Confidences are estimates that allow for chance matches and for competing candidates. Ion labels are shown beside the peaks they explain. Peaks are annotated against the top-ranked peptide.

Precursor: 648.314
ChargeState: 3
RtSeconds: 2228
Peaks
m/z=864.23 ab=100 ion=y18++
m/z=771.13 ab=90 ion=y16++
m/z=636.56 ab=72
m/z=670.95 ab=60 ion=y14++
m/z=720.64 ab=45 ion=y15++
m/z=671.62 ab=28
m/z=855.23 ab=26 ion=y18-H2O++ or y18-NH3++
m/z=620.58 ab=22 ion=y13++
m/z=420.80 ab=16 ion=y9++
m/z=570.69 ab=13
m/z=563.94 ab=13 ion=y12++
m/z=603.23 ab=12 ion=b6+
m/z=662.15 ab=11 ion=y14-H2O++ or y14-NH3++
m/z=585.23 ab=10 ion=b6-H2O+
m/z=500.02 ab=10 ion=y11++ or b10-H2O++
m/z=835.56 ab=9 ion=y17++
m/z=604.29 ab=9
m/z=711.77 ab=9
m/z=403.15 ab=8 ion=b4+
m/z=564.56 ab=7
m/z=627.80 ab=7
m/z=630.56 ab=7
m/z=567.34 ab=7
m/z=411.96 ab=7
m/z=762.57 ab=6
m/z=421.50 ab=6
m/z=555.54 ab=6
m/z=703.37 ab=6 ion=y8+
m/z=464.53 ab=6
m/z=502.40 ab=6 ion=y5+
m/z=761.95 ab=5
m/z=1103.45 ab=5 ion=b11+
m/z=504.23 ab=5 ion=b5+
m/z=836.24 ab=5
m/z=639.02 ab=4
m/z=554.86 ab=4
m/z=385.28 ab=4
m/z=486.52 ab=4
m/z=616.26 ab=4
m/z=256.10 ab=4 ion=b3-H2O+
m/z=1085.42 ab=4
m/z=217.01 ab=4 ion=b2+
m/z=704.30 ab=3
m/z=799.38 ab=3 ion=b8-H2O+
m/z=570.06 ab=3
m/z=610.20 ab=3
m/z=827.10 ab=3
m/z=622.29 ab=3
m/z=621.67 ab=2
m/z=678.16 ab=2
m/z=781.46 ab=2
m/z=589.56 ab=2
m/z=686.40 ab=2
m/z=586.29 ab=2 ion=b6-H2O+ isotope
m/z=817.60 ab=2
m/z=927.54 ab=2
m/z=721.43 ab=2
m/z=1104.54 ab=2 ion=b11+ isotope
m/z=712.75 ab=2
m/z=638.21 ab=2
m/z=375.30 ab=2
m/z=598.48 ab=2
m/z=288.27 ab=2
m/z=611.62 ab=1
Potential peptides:
- DTGETVTIQASHGGSGAQAR (confidence 0.99)
Elemental formula: C77H127N27O32
Matched intensity: 64%
Cleavages seen: 10 of 19
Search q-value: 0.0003
Precursor neutral mass: 1941.920 Da
Order not fixed by the main ion series: D1-T2, Q9-S11, G13-S15, G16-R20

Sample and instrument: Cleaved with trypsin. Precursors were fragmented using CID; instrument: LTQ Orbitrap. Fragments were measured at unit resolution, so match them within 0.5 m/z.